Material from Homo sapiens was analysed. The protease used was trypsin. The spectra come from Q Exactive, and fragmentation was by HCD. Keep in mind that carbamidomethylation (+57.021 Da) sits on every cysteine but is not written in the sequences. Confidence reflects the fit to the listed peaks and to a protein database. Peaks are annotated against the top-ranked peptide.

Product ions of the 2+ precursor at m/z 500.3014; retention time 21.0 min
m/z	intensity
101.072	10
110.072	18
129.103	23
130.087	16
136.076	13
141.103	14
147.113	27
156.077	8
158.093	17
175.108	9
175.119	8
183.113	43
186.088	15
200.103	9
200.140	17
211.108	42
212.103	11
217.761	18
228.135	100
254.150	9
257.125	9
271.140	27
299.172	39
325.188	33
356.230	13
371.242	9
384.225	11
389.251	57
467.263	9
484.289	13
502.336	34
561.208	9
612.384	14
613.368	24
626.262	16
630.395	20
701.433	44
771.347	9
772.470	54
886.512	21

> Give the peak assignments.
147.113 (y1) | 389.251 (y2) | 502.336 (y3) | 630.395 (y4) | 701.433 (y5) | 772.470 (y6) | 886.512 (y7) | 228.135 (b2) | 299.172 (b3) | 129.103 (y1-H2O) | 130.087 (y1-NH3) | 371.242 (y2-H2O) | 612.384 (y4-H2O) | 613.368 (y4-NH3) | 211.108 (b2-NH3) | 200.140 (a2) | 158.093 (internal NA-CO) | 186.088 (internal NA) | 200.103 (internal AQ) | 257.125 (internal NAA) | 271.140 (internal AAQ) | 356.230 (internal LK(gg)) | 384.225 (internal AAQL) | 484.289 (internal QLK(gg)) | 101.072 (Imm-Q)

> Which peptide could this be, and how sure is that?
LNAAQLK(gg)K
How sure: 99%
Could also be: none close

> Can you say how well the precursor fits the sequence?
Theory gives m/z 500.3009; the error is then +1.0 ppm.